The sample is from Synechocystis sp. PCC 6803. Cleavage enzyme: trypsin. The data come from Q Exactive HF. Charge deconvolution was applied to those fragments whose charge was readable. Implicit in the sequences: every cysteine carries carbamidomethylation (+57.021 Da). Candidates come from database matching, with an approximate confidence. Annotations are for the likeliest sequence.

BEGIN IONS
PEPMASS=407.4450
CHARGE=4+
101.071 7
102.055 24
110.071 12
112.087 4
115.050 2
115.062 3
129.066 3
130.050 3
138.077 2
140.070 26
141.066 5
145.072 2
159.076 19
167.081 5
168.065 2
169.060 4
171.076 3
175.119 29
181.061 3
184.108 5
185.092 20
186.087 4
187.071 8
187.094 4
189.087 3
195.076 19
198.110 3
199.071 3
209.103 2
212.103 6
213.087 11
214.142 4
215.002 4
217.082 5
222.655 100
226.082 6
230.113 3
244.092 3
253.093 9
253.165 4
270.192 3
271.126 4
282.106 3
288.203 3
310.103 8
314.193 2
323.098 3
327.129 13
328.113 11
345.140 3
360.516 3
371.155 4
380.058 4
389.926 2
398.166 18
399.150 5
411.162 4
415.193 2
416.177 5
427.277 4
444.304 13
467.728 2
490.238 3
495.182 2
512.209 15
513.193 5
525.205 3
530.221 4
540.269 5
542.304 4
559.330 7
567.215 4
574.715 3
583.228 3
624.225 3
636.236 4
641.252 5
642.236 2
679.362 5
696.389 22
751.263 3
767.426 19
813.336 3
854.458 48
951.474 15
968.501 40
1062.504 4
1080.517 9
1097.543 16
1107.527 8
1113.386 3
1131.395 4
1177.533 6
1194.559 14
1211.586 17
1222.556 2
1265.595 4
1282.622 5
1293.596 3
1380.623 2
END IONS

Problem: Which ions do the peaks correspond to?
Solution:
175.119  y(1)
444.304  y(3)
222.655  y(3)(2+)
559.330  y(4)
696.389  y(5)
767.426  y(6)
854.458  y(7)
968.501  y(8)
1097.543  y(9)
1211.586  y(10)
1282.622  y(11)
230.113  b(2)
345.140  b(3)
416.177  b(4)
530.221  b(5)
314.193  y(2)-NH3
427.277  y(3)-NH3
214.142  y(3)-NH3(2+)
542.304  y(4)-NH3
679.362  y(5)-NH3
951.474  y(8)-NH3
1080.517  y(9)-NH3
540.269  y(9)-H2O(2+)
1194.559  y(10)-NH3
1265.595  y(11)-NH3
1380.623  y(12)-NH3
212.103  b(2)-H2O
213.087  b(2)-NH3
327.129  b(3)-H2O
328.113  b(3)-NH3
398.166  b(4)-H2O
399.150  b(4)-NH3
512.209  b(5)-H2O
513.193  b(5)-NH3
641.252  b(6)-H2O
642.236  b(6)-NH3
583.228  b(11)-H2O(2+)
101.071  a(1)
141.066  internal SA-H2O
159.076  internal SA
186.087  internal AN
187.071  internal DA
189.087  internal TD-CO
199.071  internal TD-H2O
209.103  internal AH
217.082  internal TD
226.082  internal NE-H2O
244.092  internal NE
253.093  internal HD
270.192  internal IR
411.162  internal SAHD
102.055  imm. E
110.071  imm. H
112.087  imm. R-NH3

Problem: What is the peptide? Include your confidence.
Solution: QTDANENSAHDIRR 0.99